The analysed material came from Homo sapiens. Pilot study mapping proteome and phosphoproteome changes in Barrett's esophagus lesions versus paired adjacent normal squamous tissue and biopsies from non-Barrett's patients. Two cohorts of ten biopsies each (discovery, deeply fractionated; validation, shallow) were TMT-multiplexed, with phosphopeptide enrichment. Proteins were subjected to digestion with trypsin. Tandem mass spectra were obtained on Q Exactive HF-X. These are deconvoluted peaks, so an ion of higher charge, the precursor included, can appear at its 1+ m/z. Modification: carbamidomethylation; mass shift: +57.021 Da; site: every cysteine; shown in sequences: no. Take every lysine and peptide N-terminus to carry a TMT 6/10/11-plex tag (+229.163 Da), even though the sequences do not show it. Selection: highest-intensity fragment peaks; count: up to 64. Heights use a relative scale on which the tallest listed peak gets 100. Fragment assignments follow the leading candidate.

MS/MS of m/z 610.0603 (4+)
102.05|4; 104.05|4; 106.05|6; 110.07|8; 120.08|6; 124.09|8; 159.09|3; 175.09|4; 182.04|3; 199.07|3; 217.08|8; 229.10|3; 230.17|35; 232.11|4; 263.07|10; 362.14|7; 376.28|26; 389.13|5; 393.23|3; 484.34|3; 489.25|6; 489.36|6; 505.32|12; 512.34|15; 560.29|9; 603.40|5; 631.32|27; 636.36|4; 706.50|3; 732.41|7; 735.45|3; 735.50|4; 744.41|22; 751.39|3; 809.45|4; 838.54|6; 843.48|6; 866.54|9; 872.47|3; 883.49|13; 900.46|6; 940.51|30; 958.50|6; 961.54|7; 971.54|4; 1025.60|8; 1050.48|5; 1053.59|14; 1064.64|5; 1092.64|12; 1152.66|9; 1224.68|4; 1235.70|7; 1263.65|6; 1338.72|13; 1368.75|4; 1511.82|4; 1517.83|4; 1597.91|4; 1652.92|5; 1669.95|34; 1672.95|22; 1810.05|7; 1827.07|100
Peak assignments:
- 106.05: y1
- 489.25: b3
- 560.29: b4
- 631.32: b5
- 744.41: b6
- 843.48: b7
- 958.50: b8
- 217.08: y2-H2O
- 102.05: immonium E
- 104.05: immonium M
- 230.17: whole tag
Possible sequences:
- SGDAAIVDMVP(ox)GKPMCVES (moderate)
- SGDAAIVDM(ox)VPGKPMCVES (very low)
- SGDAAIVDMVPGKPM(ox)CVES (very low)
The peaks do not settle the modification site.